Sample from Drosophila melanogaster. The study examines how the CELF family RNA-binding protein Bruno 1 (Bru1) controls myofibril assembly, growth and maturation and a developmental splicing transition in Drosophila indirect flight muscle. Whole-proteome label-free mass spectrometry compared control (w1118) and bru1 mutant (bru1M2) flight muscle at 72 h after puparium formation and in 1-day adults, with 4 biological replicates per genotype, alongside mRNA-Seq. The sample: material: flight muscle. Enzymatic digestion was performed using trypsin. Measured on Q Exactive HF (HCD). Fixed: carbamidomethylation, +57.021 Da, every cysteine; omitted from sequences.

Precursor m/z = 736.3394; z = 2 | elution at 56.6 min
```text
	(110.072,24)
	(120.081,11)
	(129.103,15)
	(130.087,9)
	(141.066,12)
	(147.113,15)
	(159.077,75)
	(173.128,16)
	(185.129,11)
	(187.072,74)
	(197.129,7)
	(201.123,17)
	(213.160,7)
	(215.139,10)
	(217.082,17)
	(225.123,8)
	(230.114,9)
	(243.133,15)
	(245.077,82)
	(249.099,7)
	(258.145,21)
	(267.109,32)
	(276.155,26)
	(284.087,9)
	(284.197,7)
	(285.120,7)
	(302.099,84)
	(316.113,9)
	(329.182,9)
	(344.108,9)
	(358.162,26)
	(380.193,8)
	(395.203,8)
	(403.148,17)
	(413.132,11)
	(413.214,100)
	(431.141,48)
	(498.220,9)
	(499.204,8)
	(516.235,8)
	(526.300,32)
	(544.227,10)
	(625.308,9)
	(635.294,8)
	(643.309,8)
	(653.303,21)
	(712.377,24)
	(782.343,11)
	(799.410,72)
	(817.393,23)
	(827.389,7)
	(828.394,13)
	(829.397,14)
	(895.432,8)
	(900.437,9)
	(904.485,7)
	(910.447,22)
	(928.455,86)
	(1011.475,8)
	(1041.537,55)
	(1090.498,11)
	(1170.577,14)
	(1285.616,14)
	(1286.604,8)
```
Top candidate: DADELESWIHEK
ID confidence: secure
Other contenders: nothing close
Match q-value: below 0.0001 | From protein: Spectrin alpha chain (alpha-Spec, P13395) | Location: 55-66 | Organism: Drosophila melanogaster
Fragment ions:
```text
	(110.072,24) = imm. H
	(120.081,11) = n/a
	(129.103,15) = y1-H2O
	(130.087,9) = y1-NH3
	(141.066,12) = n/a
	(147.113,15) = y1
	(159.077,75) = a2
	(173.128,16) = n/a
	(185.129,11) = n/a
	(187.072,74) = b2
	(197.129,7) = n/a
	(201.123,17) = n/a
	(213.160,7) = n/a
	(215.139,10) = int EL-CO
	(217.082,17) = int ES
	(225.123,8) = int EL-H2O
	(230.114,9) = n/a
	(243.133,15) = int EL
	(245.077,82) = int DE
	(249.099,7) = int HE-H2O
	(258.145,21) = y2-H2O
	(267.109,32) = int HE
	(276.155,26) = y2
	(284.087,9) = b3-H2O
	(284.197,7) = n/a
	(285.120,7) = n/a
	(302.099,84) = b3
	(316.113,9) = int ADE
	(329.182,9) = n/a
	(344.108,9) = n/a
	(358.162,26) = int DEL
	(380.193,8) = int IHE
	(395.203,8) = y3-H2O
	(403.148,17) = a4
	(413.132,11) = b4-H2O
	(413.214,100) = y3
	(431.141,48) = b4
	(498.220,9) = n/a
	(499.204,8) = n/a
	(516.235,8) = n/a
	(526.300,32) = y4
	(544.227,10) = b5
	(625.308,9) = n/a
	(635.294,8) = n/a
	(643.309,8) = y10^2
	(653.303,21) = n/a
	(712.377,24) = y5
	(782.343,11) = n/a
	(799.410,72) = y6
	(817.393,23) = n/a
	(827.389,7) = n/a
	(828.394,13) = n/a
	(829.397,14) = n/a
	(895.432,8) = n/a
	(900.437,9) = n/a
	(904.485,7) = n/a
	(910.447,22) = y7-H2O
	(928.455,86) = y7
	(1011.475,8) = n/a
	(1041.537,55) = y8
	(1090.498,11) = n/a
	(1170.577,14) = y9
	(1285.616,14) = y10
	(1286.604,8) = n/a
```